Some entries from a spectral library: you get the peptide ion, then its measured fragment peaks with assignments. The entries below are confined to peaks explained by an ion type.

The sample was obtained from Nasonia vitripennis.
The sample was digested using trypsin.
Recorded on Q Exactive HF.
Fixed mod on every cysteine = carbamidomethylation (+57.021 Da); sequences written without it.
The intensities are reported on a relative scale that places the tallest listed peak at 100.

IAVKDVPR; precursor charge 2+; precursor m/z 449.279
70.066 / 35 "imm. P"; 72.081 / 61 "imm. V"; 84.081 / 70 "imm. K-NH3"; 86.097 / 100 "imm. L/I"; 88.039 / 6 "imm. D"; 101.108 / 4 "imm. K"; 157.133 / 26 "a(2)"; 175.119 / 28 "y(1)"; 185.128 / 38 "b(2)"; 255.144 / 4 "y(2)-NH3"
272.172 / 4 "y(2)"; 307.684 / 19 "y(5)++"; 357.218 / 25 "y(6)++"; 371.239 / 24 "y(3)"; 392.734 / 34 "y(7)++"; 486.268 / 38 "y(4)"; 614.362 / 29 "y(5)"; 713.426 / 12 "y(6)"
Probability: 99%

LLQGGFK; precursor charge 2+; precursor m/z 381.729
84.045 / 3 "imm. Q-NH3"; 84.081 / 10 "imm. K-NH3"; 86.097 / 100 "imm. L/I"; 101.071 / 4 "imm. Q"; 120.081 / 7 "imm. F"; 129.102 / 24 "y(1)-H2O"; 130.086 / 6 "y(1)-NH3"; 147.112 / 11 "y(1)"; 199.180 / 32 "a(2)"; 227.175 / 6 "b(2)"
294.180 / 2 "y(2)"; 351.205 / 1 "y(3)"; 390.177 / 3 "internal QGGF"; 408.223 / 8 "y(4)"; 519.255 / 11 "y(5)-NH3"; 536.281 / 13 "y(5)"; 649.367 / 5 "y(6)"
Probability: 99%

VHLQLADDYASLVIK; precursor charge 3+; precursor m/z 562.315
129.102 / 11 "y(1)-H2O"; 130.086 / 8 "y(1)-NH3"; 136.076 / 100 "imm. Y"; 147.113 / 17 "y(1)"; 173.128 / 3 "internal SL-CO"; 187.070 / 10 "internal AD"; 201.123 / 9 "internal SL"; 207.113 / 3 "internal YA-CO"; 231.060 / 8 "internal DD"; 235.107 / 6 "internal YA"
237.134 / 23 "b(2)"; 242.149 / 12 "internal LQ"; 251.150 / 3 "internal HL"; 254.149 / 10 "internal ASL-H2O"; 260.196 / 27 "y(2)"; 272.158 / 9 "internal ASL"; 300.190 / 14 "internal SLV"; 302.097 / 8 "internal ADD"; 350.218 / 27 "b(3)"; 355.232 / 3 "internal LQL"
359.264 / 14 "y(3)"; 379.206 / 3 "internal HLQ"; 472.350 / 11 "y(4)"; 478.276 / 54 "b(4)"; 492.291 / 3 "internal HLQL"; 559.380 / 46 "y(5)"; 591.360 / 53 "b(5)"; 630.417 / 73 "y(6)"; 662.398 / 14 "b(6)"; 777.421 / 11 "b(7)"
793.483 / 21 "y(7)"; 892.451 / 46 "b(8)"; 908.503 / 11 "y(8)"; 1023.534 / 22 "y(9)"; 1055.511 / 5 "b(9)"
Probability: 99%

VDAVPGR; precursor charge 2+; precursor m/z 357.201
70.066 / 17 "imm. P"; 72.081 / 100 "imm. V"; 143.118 / 8 "internal AV-CO"; 158.092 / 1 "y(1)-NH3"; 171.112 / 2 "internal AV"; 175.119 / 22 "y(1)"; 187.071 / 2 "internal DA"; 187.107 / 25 "a(2)"; 197.128 / 2 "internal VP"; 215.102 / 47 "b(2)"
258.144 / 4 "a(3)"; 268.130 / 1 "b(3)-H2O"; 286.139 / 33 "b(3)"; 311.183 / 1 "y(3)-H2O"; 312.166 / 17 "y(3)-NH3"; 329.193 / 81 "y(3)"; 428.260 / 14 "y(4)"; 499.298 / 67 "y(5)"; 614.325 / 34 "y(6)"
Probability: 99%

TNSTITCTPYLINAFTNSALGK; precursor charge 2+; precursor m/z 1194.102
187.144 / 2 "internal TI-CO"; 204.134 / 8 "y(2)"; 215.139 / 6 "internal TI"; 216.097 / 15 "b(2)"; 262.086 / 4 "internal TC"; 285.117 / 8 "b(3)-H2O"; 303.128 / 8 "b(3)"; 317.218 / 9 "y(3)"; 341.217 / 3 "internal LIN"; 386.165 / 33 "b(4)-H2O"
388.254 / 5 "y(4)"; 404.176 / 7 "b(4)"; 475.284 / 6 "y(5)"; 489.265 / 5 "a(5)"; 499.248 / 17 "b(5)-H2O"; 517.259 / 9 "b(5)"; 589.332 / 9 "y(6)"; 600.294 / 9 "b(6)-H2O"; 618.303 / 6 "b(6)"; 690.378 / 14 "y(7)"
760.325 / 4 "b(7)-H2O"; 837.449 / 16 "y(8)"; 861.383 / 6 "b(8)-H2O"; 862.370 / 6 "b(8)-NH3"; 879.385 / 4 "b(8)"; 908.478 / 12 "y(9)"; 1005.487 / 6 "y(10)-NH3"; 1022.524 / 37 "y(10)"; 1034.508 / 2 "y(19)-NH3++"; 1135.611 / 23 "y(11)"
1248.693 / 12 "y(12)"; 1411.730 / 6 "y(13)"; 1490.800 / 2 "y(14)-H2O"; 1491.788 / 7 "y(14)-NH3"; 1508.809 / 100 "y(14)"; 1609.853 / 25 "y(15)"; 1769.884 / 19 "y(16)"; 1870.947 / 34 "y(17)"; 1983.994 / 4 "y(18)"
Probability: 99%